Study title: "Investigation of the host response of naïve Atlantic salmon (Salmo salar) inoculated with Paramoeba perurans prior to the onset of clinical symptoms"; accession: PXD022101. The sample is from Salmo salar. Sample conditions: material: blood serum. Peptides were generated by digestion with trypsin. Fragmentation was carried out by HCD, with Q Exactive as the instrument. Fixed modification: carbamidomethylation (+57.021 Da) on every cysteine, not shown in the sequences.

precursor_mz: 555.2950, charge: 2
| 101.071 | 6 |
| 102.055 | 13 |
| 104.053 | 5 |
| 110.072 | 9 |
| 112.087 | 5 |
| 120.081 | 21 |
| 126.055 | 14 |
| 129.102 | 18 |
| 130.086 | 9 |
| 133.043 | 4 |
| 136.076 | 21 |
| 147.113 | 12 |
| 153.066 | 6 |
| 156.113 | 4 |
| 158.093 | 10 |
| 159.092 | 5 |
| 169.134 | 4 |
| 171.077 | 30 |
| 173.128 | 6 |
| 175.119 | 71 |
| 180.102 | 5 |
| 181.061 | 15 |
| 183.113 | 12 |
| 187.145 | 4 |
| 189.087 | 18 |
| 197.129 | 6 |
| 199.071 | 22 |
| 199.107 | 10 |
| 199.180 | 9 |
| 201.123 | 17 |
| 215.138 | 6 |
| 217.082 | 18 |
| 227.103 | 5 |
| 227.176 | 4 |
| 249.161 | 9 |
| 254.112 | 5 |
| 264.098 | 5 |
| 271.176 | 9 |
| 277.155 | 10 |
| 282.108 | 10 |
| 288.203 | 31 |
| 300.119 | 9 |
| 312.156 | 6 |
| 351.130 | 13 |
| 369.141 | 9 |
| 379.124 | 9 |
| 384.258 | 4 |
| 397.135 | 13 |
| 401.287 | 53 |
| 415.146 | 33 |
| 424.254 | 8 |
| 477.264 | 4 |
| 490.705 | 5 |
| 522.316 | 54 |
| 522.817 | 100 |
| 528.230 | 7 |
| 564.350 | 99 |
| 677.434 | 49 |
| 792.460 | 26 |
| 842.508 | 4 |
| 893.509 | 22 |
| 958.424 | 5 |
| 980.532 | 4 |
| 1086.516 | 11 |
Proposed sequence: ESTDLYLLR (0.99)
Modifications: none
Formula: C49H80N12O17
Error: -0.9 ppm
Observed mass: 1108.575 Da
Order not fixed by the main ion series: none
Assigned peaks:
- y1, 175.119
- y2, 288.203
- y3, 401.287
- y4, 564.350
- y5, 677.434
- y6, 792.460
- y7, 893.509
- y8, 980.532
- b2, 217.082
- y1-NH3, 158.093
- y2-NH3, 271.176
- y3-NH3, 384.258
- b2-H2O, 199.071
- b3-H2O, 300.119
- b4-H2O, 415.146
- b5-H2O, 528.230
- a1, 102.055
- a2, 189.087
- internal-LL-CO, 199.180
- internal-LL, 227.176
- internal-LY-CO, 249.161
- internal-LY, 277.155
- imm R-NH3, 112.087
- imm Y, 136.076